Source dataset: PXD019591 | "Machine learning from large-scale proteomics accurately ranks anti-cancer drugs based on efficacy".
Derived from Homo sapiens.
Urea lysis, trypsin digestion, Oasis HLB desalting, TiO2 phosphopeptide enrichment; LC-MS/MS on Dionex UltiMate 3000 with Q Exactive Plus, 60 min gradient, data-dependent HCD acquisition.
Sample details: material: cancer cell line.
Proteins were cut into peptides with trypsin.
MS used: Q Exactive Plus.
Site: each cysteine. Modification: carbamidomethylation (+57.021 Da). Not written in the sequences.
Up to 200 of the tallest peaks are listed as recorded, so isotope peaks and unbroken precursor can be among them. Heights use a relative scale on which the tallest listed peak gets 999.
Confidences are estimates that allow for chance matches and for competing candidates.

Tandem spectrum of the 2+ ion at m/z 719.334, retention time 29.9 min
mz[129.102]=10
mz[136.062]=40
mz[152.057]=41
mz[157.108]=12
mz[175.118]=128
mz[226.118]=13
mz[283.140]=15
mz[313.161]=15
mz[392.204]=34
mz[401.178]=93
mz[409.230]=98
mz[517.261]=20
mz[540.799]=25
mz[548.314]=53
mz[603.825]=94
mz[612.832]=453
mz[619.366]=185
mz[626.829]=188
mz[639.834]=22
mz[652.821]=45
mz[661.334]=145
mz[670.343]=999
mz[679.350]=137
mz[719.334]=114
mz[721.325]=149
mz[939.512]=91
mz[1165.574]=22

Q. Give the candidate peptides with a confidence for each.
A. DERPGPS(ph)PLPHR, secure, 99%

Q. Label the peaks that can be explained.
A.
157.108 y1-H2O
175.118 y1
392.204 y3-NH3
401.178 b3
409.230 y3
548.314 y10-H3PO4++
612.832 y11-H3PO4++
619.366 y5
652.821 y11-H2O++
670.343 parent-H3PO4++
719.334 parent++
721.325 b7-H3PO4
939.512 y9-H3PO4
1165.574 b11-H3PO4